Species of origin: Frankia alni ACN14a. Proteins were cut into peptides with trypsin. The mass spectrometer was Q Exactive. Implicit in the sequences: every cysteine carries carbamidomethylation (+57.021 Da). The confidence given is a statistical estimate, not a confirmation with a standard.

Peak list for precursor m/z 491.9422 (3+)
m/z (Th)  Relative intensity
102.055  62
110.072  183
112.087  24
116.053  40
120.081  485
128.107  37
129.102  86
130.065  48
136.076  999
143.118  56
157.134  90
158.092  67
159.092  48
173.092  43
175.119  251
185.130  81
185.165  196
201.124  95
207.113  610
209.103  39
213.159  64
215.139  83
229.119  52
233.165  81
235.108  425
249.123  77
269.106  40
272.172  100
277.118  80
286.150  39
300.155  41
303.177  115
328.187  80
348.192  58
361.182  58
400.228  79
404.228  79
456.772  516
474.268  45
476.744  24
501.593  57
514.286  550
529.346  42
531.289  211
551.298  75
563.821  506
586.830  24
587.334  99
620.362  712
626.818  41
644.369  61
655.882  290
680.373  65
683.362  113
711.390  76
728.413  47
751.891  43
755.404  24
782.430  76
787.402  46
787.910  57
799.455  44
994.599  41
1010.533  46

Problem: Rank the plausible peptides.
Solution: {"YALVDLANSVRPR": "very strong"}

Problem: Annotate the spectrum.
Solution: 112.087 is R-NH3 immonium; 136.076 is Y immonium; 157.134 is int AL-CO; 158.092 is y1-NH3; 175.119 is y1; 185.130 is int AL; 185.165 is int LV-CO; 201.124 is int DL-CO; 207.113 is a2; 213.159 is int LV; 229.119 is int DL; 235.108 is b2; 272.172 is y2; 300.155 is int DLA; 328.187 is int LVD; 348.192 is b3; 400.228 is y7++; 456.772 is y8++; 514.286 is y9++; 563.821 is y10++; 620.362 is y11++; 655.882 is y12++; 711.390 is y6-NH3; 728.413 is y6; 782.430 is y7-NH3; 799.455 is y7; 1010.533 is y9-NH3

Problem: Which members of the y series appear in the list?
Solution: y1, y2, y6, y7, y8, y9, y10, y11 and y12.

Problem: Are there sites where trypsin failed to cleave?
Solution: No.

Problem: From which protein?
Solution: non-specific serine/threonine protein kinase (FRAAL3895, Q0RIX7), residues 746 to 758.